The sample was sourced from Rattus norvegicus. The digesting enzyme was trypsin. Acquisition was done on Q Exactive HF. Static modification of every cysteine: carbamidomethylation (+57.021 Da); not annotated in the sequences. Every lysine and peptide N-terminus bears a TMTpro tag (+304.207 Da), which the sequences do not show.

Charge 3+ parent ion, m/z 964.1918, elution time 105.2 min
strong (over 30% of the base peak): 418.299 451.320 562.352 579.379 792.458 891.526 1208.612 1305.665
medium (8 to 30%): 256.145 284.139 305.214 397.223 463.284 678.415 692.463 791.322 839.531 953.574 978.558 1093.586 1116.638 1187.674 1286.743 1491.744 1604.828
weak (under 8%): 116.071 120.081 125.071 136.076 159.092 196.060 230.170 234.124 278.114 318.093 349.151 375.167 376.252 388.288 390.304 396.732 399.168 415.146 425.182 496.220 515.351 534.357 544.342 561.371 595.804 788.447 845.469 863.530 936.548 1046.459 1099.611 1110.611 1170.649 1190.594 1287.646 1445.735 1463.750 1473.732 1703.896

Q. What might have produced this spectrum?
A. LPYNVSDDPWLVAYNFLQK [confident]

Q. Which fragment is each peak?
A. 120.081 Imm-F, 136.076 Imm-Y, 159.092 Imm-W, 256.145 internal PW-28, 278.114 internal YN, 284.139 internal PW, 305.214 whole tag, 318.093 internal SDD, 349.151 internal AYN, 375.167 internal PYN, 390.304 a1, 397.223 internal PWL, 399.168 internal DPW, 415.146 internal SDDP, 418.299 b1, 425.182 internal YNF, 451.320 y1, 496.220 internal AYNF, 515.351 b2, 561.371 y2-18, 562.352 y2-17, 579.379 y2, 678.415 b3, 692.463 y3, 792.458 b4, 839.531 y4, 863.530 a5, 891.526 b5, 936.548 y5-17, 953.574 y5, 978.558 b6, 1093.586 b7, 1099.611 y6-17, 1116.638 y6, 1170.649 y7-17, 1187.674 y7, 1190.594 b8-18, 1208.612 b8, 1286.743 y8, 1287.646 b9-18, 1305.665 b9, 1463.750 a10, 1473.732 b10-18, 1491.744 b10, 1604.828 b11, 1703.896 b12

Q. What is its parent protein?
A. Phospholipase A-2-activating protein (Plaa, P54319), residues 418 to 436.

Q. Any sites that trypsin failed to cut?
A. There are none.